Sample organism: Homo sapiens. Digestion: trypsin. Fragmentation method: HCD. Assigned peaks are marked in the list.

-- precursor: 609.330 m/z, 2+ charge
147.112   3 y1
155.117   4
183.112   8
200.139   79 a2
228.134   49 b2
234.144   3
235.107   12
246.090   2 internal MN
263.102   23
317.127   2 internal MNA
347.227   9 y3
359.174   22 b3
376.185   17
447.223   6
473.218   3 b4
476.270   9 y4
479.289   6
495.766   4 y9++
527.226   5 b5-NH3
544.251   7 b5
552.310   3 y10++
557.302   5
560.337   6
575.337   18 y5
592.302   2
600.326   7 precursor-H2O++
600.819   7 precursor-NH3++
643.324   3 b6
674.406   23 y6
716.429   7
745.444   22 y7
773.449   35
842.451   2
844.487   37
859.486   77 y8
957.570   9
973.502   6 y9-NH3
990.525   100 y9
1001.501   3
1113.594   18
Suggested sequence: NLMNAVVQ[Deamidated]TVK
Confidence: 99%
Other contenders: -
Calculated monoisotopic mass: 1216.6486 Da